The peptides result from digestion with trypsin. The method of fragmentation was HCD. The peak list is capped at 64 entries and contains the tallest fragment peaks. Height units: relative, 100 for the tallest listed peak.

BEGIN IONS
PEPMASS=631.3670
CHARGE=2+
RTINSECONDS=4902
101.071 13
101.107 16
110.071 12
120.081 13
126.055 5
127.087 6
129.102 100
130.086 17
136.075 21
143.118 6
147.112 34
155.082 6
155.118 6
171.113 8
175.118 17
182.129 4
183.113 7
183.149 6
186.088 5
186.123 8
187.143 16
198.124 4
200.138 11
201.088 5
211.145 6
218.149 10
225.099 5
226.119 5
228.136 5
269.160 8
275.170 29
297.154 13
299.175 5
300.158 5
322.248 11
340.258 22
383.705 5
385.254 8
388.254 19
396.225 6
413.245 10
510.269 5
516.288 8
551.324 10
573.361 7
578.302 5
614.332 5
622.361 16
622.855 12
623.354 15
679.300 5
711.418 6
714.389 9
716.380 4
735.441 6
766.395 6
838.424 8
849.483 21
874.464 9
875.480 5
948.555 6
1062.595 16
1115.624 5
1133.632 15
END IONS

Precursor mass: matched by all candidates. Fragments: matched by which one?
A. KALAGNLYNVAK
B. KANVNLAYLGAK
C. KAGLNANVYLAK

Final answer: B, KANVNLAYLGAK.

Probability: 99%
Assigned peaks:
147.11 → y1
218.15 → y2
275.17 → y3
388.25 → y4
551.32 → y5
622.36 → y6
735.44 → y7
849.48 → y8
948.56 → y9
1062.60 → y10
1133.63 → y11
200.14 → b2
413.25 → b4
711.42 → b7
874.46 → b8
1115.62 → b11
129.10 → y1-H2O
130.09 → y1-NH3
182.13 → b2-H2O
183.11 → b2-NH3
297.15 → b3-NH3
396.23 → b4-NH3
510.27 → b5-NH3
623.35 → b6-NH3
101.11 → a1
385.25 → a4
622.86 → prec-NH3++
143.12 → int LG-CO
171.11 → int LG
186.09 → int AN
228.14 → int NL
136.08 → Y immonium